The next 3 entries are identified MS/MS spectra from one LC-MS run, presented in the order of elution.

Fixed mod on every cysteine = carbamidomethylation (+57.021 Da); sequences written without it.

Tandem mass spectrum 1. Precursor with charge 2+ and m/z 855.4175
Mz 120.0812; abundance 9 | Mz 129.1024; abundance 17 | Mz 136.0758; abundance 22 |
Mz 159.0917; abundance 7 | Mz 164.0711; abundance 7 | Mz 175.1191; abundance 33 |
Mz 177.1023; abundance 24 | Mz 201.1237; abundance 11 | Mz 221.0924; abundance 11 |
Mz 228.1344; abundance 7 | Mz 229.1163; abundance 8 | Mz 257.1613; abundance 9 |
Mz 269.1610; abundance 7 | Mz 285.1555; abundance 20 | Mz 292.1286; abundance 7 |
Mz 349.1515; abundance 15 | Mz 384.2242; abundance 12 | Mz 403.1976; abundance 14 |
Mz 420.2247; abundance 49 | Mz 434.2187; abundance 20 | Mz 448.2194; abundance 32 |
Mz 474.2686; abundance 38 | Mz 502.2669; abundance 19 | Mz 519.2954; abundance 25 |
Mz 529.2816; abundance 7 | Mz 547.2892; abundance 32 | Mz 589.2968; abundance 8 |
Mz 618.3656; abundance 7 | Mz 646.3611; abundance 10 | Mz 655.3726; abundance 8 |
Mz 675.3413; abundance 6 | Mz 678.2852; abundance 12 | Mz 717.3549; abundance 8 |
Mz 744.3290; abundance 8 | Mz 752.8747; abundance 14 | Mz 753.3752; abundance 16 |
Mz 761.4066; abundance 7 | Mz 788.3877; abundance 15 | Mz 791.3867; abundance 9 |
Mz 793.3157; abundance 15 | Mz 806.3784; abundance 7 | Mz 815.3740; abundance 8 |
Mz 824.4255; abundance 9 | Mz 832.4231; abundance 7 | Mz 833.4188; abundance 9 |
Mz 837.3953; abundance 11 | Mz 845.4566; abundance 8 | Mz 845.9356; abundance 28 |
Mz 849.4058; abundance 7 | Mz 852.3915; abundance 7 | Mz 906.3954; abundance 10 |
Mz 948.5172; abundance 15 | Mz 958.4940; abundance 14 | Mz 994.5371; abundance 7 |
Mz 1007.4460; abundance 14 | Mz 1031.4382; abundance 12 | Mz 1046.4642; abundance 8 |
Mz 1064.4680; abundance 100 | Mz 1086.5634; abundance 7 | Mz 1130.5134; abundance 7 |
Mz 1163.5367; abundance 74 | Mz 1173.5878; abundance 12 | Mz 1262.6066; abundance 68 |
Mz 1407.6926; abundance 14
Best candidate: YGAGVVVGTIDEDGMAR
Estimated confidence: 99%
Alternative assignments: none in contention
Explained intensity: 58% | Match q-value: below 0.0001
Peak assignments:
Mz 120.0812; abundance 9; ann unassigned | Mz 129.1024; abundance 17; ann unassigned | Mz 136.0758; abundance 22; ann Y immonium |
Mz 159.0917; abundance 7; ann unassigned | Mz 164.0711; abundance 7; ann unassigned | Mz 175.1191; abundance 33; ann y1 |
Mz 177.1023; abundance 24; ann unassigned | Mz 201.1237; abundance 11; ann internal ID-CO | Mz 221.0924; abundance 11; ann b2 |
Mz 228.1344; abundance 7; ann internal AGV | Mz 229.1163; abundance 8; ann internal ID | Mz 257.1613; abundance 9; ann unassigned |
Mz 269.1610; abundance 7; ann unassigned | Mz 285.1555; abundance 20; ann internal GAGV | Mz 292.1286; abundance 7; ann b3 |
Mz 349.1515; abundance 15; ann b4 | Mz 384.2242; abundance 12; ann unassigned | Mz 403.1976; abundance 14; ann unassigned |
Mz 420.2247; abundance 49; ann a5 | Mz 434.2187; abundance 20; ann y4 | Mz 448.2194; abundance 32; ann b5 |
Mz 474.2686; abundance 38; ann unassigned | Mz 502.2669; abundance 19; ann unassigned | Mz 519.2954; abundance 25; ann a6 |
Mz 529.2816; abundance 7; ann b6-H2O | Mz 547.2892; abundance 32; ann b6 | Mz 589.2968; abundance 8; ann unassigned |
Mz 618.3656; abundance 7; ann a7 | Mz 646.3611; abundance 10; ann b7 | Mz 655.3726; abundance 8; ann unassigned |
Mz 675.3413; abundance 6; ann unassigned | Mz 678.2852; abundance 12; ann y6 | Mz 717.3549; abundance 8; ann unassigned |
Mz 744.3290; abundance 8; ann unassigned | Mz 752.8747; abundance 14; ann unassigned | Mz 753.3752; abundance 16; ann unassigned |
Mz 761.4066; abundance 7; ann unassigned | Mz 788.3877; abundance 15; ann unassigned | Mz 791.3867; abundance 9; ann unassigned |
Mz 793.3157; abundance 15; ann y7 | Mz 806.3784; abundance 7; ann unassigned | Mz 815.3740; abundance 8; ann unassigned |
Mz 824.4255; abundance 9; ann unassigned | Mz 832.4231; abundance 7; ann unassigned | Mz 833.4188; abundance 9; ann unassigned |
Mz 837.3953; abundance 11; ann unassigned | Mz 845.4566; abundance 8; ann unassigned | Mz 845.9356; abundance 28; ann unassigned |
Mz 849.4058; abundance 7; ann unassigned | Mz 852.3915; abundance 7; ann unassigned | Mz 906.3954; abundance 10; ann y8 |
Mz 948.5172; abundance 15; ann unassigned | Mz 958.4940; abundance 14; ann unassigned | Mz 994.5371; abundance 7; ann unassigned |
Mz 1007.4460; abundance 14; ann y9 | Mz 1031.4382; abundance 12; ann unassigned | Mz 1046.4642; abundance 8; ann y10-H2O |
Mz 1064.4680; abundance 100; ann y10 | Mz 1086.5634; abundance 7; ann unassigned | Mz 1130.5134; abundance 7; ann unassigned |
Mz 1163.5367; abundance 74; ann y11 | Mz 1173.5878; abundance 12; ann unassigned | Mz 1262.6066; abundance 68; ann y12 |
Mz 1407.6926; abundance 14; ann unassigned

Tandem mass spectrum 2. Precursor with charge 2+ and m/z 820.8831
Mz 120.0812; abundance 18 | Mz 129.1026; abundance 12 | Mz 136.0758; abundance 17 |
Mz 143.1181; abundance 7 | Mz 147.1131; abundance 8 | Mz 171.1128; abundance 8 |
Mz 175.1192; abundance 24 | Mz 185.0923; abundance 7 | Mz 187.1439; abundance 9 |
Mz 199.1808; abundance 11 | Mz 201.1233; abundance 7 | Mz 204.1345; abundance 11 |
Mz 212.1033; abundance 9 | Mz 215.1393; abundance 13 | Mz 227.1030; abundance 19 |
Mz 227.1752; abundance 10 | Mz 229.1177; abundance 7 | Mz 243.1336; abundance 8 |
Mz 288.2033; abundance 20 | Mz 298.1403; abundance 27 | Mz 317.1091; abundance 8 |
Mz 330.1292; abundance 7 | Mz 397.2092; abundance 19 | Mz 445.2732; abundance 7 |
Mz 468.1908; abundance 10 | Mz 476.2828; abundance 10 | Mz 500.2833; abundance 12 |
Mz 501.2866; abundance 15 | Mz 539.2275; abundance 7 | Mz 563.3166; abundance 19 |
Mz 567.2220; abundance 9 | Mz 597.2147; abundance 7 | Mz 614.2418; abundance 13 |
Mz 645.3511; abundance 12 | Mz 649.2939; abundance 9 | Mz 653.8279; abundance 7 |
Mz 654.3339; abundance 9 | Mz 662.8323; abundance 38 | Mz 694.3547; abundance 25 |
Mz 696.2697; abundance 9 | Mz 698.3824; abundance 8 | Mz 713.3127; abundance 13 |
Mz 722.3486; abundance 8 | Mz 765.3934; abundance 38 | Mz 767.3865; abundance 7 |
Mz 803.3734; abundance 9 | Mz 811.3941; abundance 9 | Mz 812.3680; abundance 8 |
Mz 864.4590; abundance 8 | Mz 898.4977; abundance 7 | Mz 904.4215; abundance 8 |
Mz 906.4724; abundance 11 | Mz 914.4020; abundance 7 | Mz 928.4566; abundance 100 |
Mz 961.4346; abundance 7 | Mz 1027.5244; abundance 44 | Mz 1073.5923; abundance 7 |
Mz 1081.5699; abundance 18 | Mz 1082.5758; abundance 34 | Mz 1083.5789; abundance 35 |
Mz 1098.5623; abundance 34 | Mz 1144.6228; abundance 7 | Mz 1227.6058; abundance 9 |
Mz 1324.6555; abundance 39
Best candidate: DSNPEAVYAMSSTLR
Estimated confidence: 99%
Alternative assignments: none in contention
Explained intensity: 61% | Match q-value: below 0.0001
Peak assignments:
Mz 120.0812; abundance 18; ann unassigned | Mz 129.1026; abundance 12; ann unassigned | Mz 136.0758; abundance 17; ann Y immonium |
Mz 143.1181; abundance 7; ann internal AV-CO | Mz 147.1131; abundance 8; ann unassigned | Mz 171.1128; abundance 8; ann internal AV |
Mz 175.1192; abundance 24; ann y1 | Mz 185.0923; abundance 7; ann unassigned | Mz 187.1439; abundance 9; ann internal TL-CO |
Mz 199.1808; abundance 11; ann unassigned | Mz 201.1233; abundance 7; ann unassigned | Mz 204.1345; abundance 11; ann unassigned |
Mz 212.1033; abundance 9; ann internal NP | Mz 215.1393; abundance 13; ann internal TL | Mz 227.1030; abundance 19; ann internal PE |
Mz 227.1752; abundance 10; ann unassigned | Mz 229.1177; abundance 7; ann unassigned | Mz 243.1336; abundance 8; ann unassigned |
Mz 288.2033; abundance 20; ann y2 | Mz 298.1403; abundance 27; ann internal PEA | Mz 317.1091; abundance 8; ann b3 |
Mz 330.1292; abundance 7; ann unassigned | Mz 397.2092; abundance 19; ann internal PEAV | Mz 445.2732; abundance 7; ann unassigned |
Mz 468.1908; abundance 10; ann unassigned | Mz 476.2828; abundance 10; ann y4 | Mz 500.2833; abundance 12; ann unassigned |
Mz 501.2866; abundance 15; ann unassigned | Mz 539.2275; abundance 7; ann unassigned | Mz 563.3166; abundance 19; ann y5 |
Mz 567.2220; abundance 9; ann unassigned | Mz 597.2147; abundance 7; ann b6-NH3 | Mz 614.2418; abundance 13; ann b6 |
Mz 645.3511; abundance 12; ann unassigned | Mz 649.2939; abundance 9; ann unassigned | Mz 653.8279; abundance 7; ann y12-H2O 2+ |
Mz 654.3339; abundance 9; ann y12-H2O 2+ isotope | Mz 662.8323; abundance 38; ann y12 2+ | Mz 694.3547; abundance 25; ann y6 |
Mz 696.2697; abundance 9; ann unassigned | Mz 698.3824; abundance 8; ann unassigned | Mz 713.3127; abundance 13; ann b7 |
Mz 722.3486; abundance 8; ann unassigned | Mz 765.3934; abundance 38; ann y7 | Mz 767.3865; abundance 7; ann unassigned |
Mz 803.3734; abundance 9; ann unassigned | Mz 811.3941; abundance 9; ann unassigned | Mz 812.3680; abundance 8; ann precursor-NH3 2+ |
Mz 864.4590; abundance 8; ann unassigned | Mz 898.4977; abundance 7; ann unassigned | Mz 904.4215; abundance 8; ann unassigned |
Mz 906.4724; abundance 11; ann unassigned | Mz 914.4020; abundance 7; ann unassigned | Mz 928.4566; abundance 100; ann y8 |
Mz 961.4346; abundance 7; ann unassigned | Mz 1027.5244; abundance 44; ann y9 | Mz 1073.5923; abundance 7; ann unassigned |
Mz 1081.5699; abundance 18; ann unassigned | Mz 1082.5758; abundance 34; ann unassigned | Mz 1083.5789; abundance 35; ann unassigned |
Mz 1098.5623; abundance 34; ann y10 | Mz 1144.6228; abundance 7; ann unassigned | Mz 1227.6058; abundance 9; ann y11 |
Mz 1324.6555; abundance 39; ann y12

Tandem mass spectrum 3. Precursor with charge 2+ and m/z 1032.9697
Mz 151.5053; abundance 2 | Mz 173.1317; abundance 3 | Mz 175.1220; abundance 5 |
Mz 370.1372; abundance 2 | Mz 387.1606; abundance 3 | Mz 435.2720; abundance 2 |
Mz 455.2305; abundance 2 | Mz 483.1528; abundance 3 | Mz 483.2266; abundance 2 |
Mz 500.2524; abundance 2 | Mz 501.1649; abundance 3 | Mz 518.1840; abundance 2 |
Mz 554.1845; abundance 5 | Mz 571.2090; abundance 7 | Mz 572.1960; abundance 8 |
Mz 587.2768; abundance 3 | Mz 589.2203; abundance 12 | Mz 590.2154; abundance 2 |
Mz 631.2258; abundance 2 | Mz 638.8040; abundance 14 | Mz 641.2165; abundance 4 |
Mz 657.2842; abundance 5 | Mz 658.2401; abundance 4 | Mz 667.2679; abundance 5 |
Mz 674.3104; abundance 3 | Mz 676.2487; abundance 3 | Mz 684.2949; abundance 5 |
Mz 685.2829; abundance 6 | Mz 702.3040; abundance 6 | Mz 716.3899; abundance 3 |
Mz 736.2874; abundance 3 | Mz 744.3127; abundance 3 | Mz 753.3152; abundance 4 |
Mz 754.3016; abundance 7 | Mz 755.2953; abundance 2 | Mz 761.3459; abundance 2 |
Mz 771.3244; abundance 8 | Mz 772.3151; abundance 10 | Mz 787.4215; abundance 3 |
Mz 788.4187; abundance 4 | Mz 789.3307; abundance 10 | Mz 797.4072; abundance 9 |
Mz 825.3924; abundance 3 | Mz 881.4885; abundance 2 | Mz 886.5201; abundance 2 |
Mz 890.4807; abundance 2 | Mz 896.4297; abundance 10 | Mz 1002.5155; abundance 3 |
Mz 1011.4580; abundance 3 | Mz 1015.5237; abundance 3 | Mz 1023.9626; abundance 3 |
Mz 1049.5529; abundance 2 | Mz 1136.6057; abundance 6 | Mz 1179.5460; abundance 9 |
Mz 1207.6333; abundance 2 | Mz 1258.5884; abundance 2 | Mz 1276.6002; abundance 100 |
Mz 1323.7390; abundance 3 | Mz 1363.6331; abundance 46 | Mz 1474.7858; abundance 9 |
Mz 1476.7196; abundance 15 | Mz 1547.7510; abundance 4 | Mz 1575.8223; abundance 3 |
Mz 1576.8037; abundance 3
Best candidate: SDGGSNALSPPADACTELFR
Estimated confidence: 99%
Alternative assignments: none in contention
Explained intensity: 68% | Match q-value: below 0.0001
Peak assignments:
Mz 151.5053; abundance 2; ann unassigned | Mz 173.1317; abundance 3; ann unassigned | Mz 175.1220; abundance 5; ann unassigned |
Mz 370.1372; abundance 2; ann unassigned | Mz 387.1606; abundance 3; ann unassigned | Mz 435.2720; abundance 2; ann y3 |
Mz 455.2305; abundance 2; ann unassigned | Mz 483.1528; abundance 3; ann unassigned | Mz 483.2266; abundance 2; ann unassigned |
Mz 500.2524; abundance 2; ann unassigned | Mz 501.1649; abundance 3; ann unassigned | Mz 518.1840; abundance 2; ann b6 |
Mz 554.1845; abundance 5; ann unassigned | Mz 571.2090; abundance 7; ann b7-H2O | Mz 572.1960; abundance 8; ann b7-NH3 |
Mz 587.2768; abundance 3; ann unassigned | Mz 589.2203; abundance 12; ann b7 | Mz 590.2154; abundance 2; ann unassigned |
Mz 631.2258; abundance 2; ann unassigned | Mz 638.8040; abundance 14; ann y11 2+ | Mz 641.2165; abundance 4; ann unassigned |
Mz 657.2842; abundance 5; ann unassigned | Mz 658.2401; abundance 4; ann unassigned | Mz 667.2679; abundance 5; ann unassigned |
Mz 674.3104; abundance 3; ann a8 | Mz 676.2487; abundance 3; ann unassigned | Mz 684.2949; abundance 5; ann b8-H2O |
Mz 685.2829; abundance 6; ann b8-NH3 | Mz 702.3040; abundance 6; ann b8 | Mz 716.3899; abundance 3; ann unassigned |
Mz 736.2874; abundance 3; ann unassigned | Mz 744.3127; abundance 3; ann unassigned | Mz 753.3152; abundance 4; ann unassigned |
Mz 754.3016; abundance 7; ann unassigned | Mz 755.2953; abundance 2; ann unassigned | Mz 761.3459; abundance 2; ann a9 |
Mz 771.3244; abundance 8; ann b9-H2O | Mz 772.3151; abundance 10; ann b9-NH3 | Mz 787.4215; abundance 3; ann unassigned |
Mz 788.4187; abundance 4; ann unassigned | Mz 789.3307; abundance 10; ann b9 | Mz 797.4072; abundance 9; ann unassigned |
Mz 825.3924; abundance 3; ann y6 | Mz 881.4885; abundance 2; ann unassigned | Mz 886.5201; abundance 2; ann unassigned |
Mz 890.4807; abundance 2; ann unassigned | Mz 896.4297; abundance 10; ann y7 | Mz 1002.5155; abundance 3; ann unassigned |
Mz 1011.4580; abundance 3; ann y8 | Mz 1015.5237; abundance 3; ann unassigned | Mz 1023.9626; abundance 3; ann precursor-H2O 2+ |
Mz 1049.5529; abundance 2; ann unassigned | Mz 1136.6057; abundance 6; ann unassigned | Mz 1179.5460; abundance 9; ann y10 |
Mz 1207.6333; abundance 2; ann unassigned | Mz 1258.5884; abundance 2; ann y11-H2O | Mz 1276.6002; abundance 100; ann y11 |
Mz 1323.7390; abundance 3; ann unassigned | Mz 1363.6331; abundance 46; ann y12 | Mz 1474.7858; abundance 9; ann unassigned |
Mz 1476.7196; abundance 15; ann y13 | Mz 1547.7510; abundance 4; ann y14 | Mz 1575.8223; abundance 3; ann unassigned |
Mz 1576.8037; abundance 3; ann unassigned

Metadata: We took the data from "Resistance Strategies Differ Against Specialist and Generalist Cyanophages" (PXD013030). Conditions of this sample: organism: Synechococcus; treatment: cyanophage infection. Proteolysis was carried out with trypsin. The mass spectrometer used was Q Exactive, with HCD as the fragmentation method.